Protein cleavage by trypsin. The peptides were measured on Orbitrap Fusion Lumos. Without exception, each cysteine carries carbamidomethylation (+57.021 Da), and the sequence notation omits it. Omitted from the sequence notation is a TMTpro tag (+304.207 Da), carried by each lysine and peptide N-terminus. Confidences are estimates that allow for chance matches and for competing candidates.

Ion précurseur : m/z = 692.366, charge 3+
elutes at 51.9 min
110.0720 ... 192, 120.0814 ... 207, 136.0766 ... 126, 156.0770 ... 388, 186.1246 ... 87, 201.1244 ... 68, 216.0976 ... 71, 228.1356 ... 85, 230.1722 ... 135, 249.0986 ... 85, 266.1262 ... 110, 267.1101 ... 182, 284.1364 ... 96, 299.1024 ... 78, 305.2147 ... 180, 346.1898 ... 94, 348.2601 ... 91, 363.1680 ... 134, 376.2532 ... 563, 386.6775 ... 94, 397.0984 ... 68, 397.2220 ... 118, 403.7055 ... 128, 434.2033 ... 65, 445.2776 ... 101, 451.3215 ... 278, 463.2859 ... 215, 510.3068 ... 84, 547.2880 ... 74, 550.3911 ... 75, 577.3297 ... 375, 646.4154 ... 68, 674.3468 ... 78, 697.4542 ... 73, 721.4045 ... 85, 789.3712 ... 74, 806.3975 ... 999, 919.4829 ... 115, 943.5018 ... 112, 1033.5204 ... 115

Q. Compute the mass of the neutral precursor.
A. M = (m/z − 1.00728) × 3 = 2074.076 Da.

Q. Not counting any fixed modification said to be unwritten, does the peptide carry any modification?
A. Nope.

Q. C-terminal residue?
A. H, that is, histidine.

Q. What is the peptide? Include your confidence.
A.
- ASNNDLNVATNFLLQH [probable]

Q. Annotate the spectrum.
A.
- imm H, 110.0720
- imm F, 120.0814
- y1, 156.0770
- int. TN, 216.0976
- int. LN, 228.1356
- y2-H2O, 266.1262
- y2-NH3, 267.1101
- y2, 284.1364
- intact tag, 305.2147
- a1, 348.2601
- int. TNF, 363.1680
- b1, 376.2532
- y3, 397.2220
- int. ATNF, 434.2033
- b2-H2O, 445.2776
- b2, 463.2859
- y4, 510.3068
- b3, 577.3297
- b4-NH3, 674.3468
- b5-NH3, 789.3712
- b5, 806.3975
- b6, 919.4829
- y8, 943.5018
- b7, 1033.5204

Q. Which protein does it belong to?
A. Ubiquitin-associated domain-containing protein 2 (Ubac2, Q8R1K1), residues 330 to 345.

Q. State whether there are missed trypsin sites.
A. Count: 0.

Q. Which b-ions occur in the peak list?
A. b1, b2, b3, b5, b6 and b7.

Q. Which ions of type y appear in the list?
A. y1, y2, y3, y4 and y8.